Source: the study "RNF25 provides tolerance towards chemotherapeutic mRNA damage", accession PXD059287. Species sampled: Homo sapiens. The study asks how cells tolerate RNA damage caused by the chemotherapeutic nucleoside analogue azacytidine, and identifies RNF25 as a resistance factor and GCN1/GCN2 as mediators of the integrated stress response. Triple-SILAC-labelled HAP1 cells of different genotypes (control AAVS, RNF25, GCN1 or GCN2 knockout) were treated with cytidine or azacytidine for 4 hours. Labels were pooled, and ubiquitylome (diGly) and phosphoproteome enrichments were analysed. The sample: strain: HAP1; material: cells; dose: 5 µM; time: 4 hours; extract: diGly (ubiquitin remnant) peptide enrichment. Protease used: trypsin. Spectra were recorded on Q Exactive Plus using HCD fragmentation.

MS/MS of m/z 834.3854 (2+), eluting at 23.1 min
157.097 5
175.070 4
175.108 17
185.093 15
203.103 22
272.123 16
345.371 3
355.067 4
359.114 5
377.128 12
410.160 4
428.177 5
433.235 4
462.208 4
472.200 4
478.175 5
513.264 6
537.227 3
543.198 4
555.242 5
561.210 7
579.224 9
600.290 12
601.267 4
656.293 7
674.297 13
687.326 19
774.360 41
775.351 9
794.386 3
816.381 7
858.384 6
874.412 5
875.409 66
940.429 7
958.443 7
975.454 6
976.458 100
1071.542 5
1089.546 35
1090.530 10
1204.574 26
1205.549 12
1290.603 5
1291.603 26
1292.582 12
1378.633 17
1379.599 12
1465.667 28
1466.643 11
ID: TTSSSDLTTSSSSSGPR(+10.01)
Match confidence: 99%
Other contenders: none
Modifications: a heavy SILAC label on R17
Formula: C57[13C]6H108N16[15N]4O32
Precursor mass error: +2.5 ppm
Measured neutral mass: 1666.756 Da
Peak assignments:
175.070: internal SS
175.108: a2
185.093: b2-H2O
203.103: b2
272.123: b3-H2O
377.128: internal SSSD
513.264: y5
561.210: b6-H2O
579.224: b6
600.290: y6
674.297: b7-H2O
687.326: y7
774.360: y8
775.351: b8-H2O
858.384: y9-NH3
875.409: y9
958.443: y10-H2O
976.458: y10
1071.542: y11-H2O
1089.546: y11
1204.574: y12
1291.603: y13
1378.633: y14
1465.667: y15